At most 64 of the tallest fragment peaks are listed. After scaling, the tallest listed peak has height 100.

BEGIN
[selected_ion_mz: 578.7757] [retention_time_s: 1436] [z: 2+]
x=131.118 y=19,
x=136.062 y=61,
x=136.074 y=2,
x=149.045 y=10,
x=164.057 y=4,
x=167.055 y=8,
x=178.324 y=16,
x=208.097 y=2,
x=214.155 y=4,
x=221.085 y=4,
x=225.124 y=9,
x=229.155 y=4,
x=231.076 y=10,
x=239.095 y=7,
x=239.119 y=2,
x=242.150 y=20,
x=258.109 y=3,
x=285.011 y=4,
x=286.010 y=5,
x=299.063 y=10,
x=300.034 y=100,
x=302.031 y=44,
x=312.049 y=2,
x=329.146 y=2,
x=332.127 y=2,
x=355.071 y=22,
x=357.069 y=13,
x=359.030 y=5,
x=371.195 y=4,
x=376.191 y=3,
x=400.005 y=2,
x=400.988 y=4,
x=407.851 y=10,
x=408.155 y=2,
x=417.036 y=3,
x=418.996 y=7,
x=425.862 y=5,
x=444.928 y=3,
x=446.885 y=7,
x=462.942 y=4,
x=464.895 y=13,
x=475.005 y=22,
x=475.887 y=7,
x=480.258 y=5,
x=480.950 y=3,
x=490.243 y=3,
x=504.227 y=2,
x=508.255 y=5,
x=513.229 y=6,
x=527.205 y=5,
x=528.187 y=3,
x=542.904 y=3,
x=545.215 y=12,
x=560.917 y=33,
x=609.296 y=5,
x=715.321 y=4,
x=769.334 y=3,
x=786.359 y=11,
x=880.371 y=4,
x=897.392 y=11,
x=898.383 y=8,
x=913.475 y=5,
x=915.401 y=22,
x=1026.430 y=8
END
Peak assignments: 408.16 = y3, 545.22 = y4, 715.32 = y6, 786.36 = y7, 915.40 = y8, 242.15 = b2, 371.20 = b3, 527.21 = y4-H2O, 528.19 = y4-NH3, 769.33 = y7-NH3, 897.39 = y8-H2O, 898.38 = y8-NH3, 1026.43 = y9-NH3, 513.23 = y9-H2O++, 225.12 = b2-NH3, 214.16 = a2, 258.11 = EAG internal, 329.15 = QEA internal
Possible sequences: {"LQEAGIHTC[Propionamide]N": "99%"}
Elemental formula: C47H77N15O17S; Precursor error: +2.2 ppm; Measured neutral mass: 1155.537 Da; Cleavage: one end was not made by the enzyme; Residues the ladder does not order: L1-Q2, G5-I6, T8-N10

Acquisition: Sample conditions: organism: Arabidopsis thaliana; material: recombinant DMC1 protein purified from Escherichia coli; treatment: in vitro ubiquitination assay. Enzyme: trypsin. Instrument = Orbitrap Fusion Lumos.